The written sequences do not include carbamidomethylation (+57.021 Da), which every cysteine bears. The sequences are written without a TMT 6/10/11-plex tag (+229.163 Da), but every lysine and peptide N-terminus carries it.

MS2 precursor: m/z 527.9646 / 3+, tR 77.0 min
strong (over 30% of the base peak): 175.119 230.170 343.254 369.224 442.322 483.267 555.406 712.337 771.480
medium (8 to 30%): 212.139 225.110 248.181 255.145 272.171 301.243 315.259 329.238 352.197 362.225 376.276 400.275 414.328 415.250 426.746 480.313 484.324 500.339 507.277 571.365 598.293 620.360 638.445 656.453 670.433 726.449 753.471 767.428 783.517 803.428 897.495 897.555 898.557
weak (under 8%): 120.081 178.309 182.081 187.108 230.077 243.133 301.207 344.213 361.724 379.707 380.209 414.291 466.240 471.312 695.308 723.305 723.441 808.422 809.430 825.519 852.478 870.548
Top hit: LVLTDVNDNPPR (near certain, 99%)
Modifications: only the fixed ones | Molecular formula: C66[13C]4H117N18[15N]O22 | Mass error: -0.3 ppm | Share of listed intensity explained: 57% | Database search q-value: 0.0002 | Organism: Mus musculus | Cleavage: one end was not made by the enzyme | Residues whose order the peaks leave open: none
Ion assignments:
175.119,y1
230.077,ND internal
230.170,tag ion
255.145,y2-NH3
272.171,y2
315.259,a1
343.254,b1
352.197,y3-NH3
369.224,y3
414.328,a2
442.322,b2
466.240,y4-NH3
483.267,y4
555.406,b3
598.293,y5
638.445,b4-H2O
656.453,b4
695.308,y6-NH3
712.337,y6
753.471,b5-H2O
771.480,b5
870.548,b6

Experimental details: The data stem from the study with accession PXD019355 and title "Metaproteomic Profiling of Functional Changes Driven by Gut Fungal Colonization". The biological material was derived from Mus musculus. Recorded for this sample: material: jejunal tissue. The proteins had been digested by trypsin. Measured on Orbitrap Fusion Lumos (HCD).